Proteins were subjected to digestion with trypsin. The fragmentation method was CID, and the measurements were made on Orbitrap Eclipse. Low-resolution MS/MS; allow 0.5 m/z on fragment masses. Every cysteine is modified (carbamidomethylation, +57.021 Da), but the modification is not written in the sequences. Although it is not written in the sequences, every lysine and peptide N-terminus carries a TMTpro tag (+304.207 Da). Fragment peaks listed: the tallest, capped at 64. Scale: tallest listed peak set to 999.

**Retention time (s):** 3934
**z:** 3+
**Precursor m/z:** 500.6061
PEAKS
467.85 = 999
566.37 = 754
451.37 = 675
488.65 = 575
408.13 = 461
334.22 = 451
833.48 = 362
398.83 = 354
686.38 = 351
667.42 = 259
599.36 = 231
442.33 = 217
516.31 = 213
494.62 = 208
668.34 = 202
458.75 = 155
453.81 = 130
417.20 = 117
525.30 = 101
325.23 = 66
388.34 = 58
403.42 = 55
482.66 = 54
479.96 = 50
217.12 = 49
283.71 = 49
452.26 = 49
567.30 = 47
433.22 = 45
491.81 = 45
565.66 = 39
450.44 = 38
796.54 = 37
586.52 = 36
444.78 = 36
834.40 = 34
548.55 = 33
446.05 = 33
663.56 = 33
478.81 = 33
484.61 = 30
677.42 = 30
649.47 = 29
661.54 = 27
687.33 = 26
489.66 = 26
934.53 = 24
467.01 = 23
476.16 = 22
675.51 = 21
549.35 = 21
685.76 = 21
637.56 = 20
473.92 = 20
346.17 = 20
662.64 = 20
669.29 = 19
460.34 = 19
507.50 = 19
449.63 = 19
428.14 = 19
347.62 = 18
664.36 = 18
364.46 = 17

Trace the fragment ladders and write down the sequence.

The precursor sits at m/z 500.6061 with charge 3+, so the neutral mass is 1498.796 Da.

y series (read from the C-terminus; start 19.018, water plus a proton):
y1 451.37: +432.35 = K(+304.21)
y2 566.37: +115.00 = D
y3 667.42: +101.05 = T
MH+ - last y ion: 832.38 = a gap that this step does not resolve

b ions: N-terminus first, starting mass one proton (1.007):
b2 599.36: +598.35 = perhaps F + F, or F + M(+15.99), or M + Y, or M(+15.99) + M(+15.99), after taking off the terminal +304.21 (order unknown)
b3 686.38: +87.02 = S
b4 833.48: +147.10 = F
b5 934.53: +101.05 = T
Interval from the last b ion to the full peptide (MH+ less H2O): 547.26 = perhaps D + K(+304.21) (order unknown)

From these steps alone: [gap 598.35]SFTDK.

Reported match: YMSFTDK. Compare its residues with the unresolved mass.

The gap of 598.35 is [+304.2071]-YM, calculated 598.311.
The peptide's calculated mass is 1498.799 Da.

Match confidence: 0.99
Peaks accounted for:
mz,ion
283.71,y2++
334.22,y3++
398.83,y4-H2O++
408.13,y4++ or b4-H2O++
417.20,b4++
442.33,y5-H2O++
451.37,y1
452.26,y1 isotope
458.75,b5-H2O++
467.85,b5++
494.62,p-H2O+++
516.31,b6-H2O++
525.30,b6++
566.37,y2
567.30,y2 isotope
599.36,b2
649.47,y3-H2O
667.42,y3
686.38,b3
687.33,b3 isotope
833.48,b4
834.40,b4 isotope
934.53,b5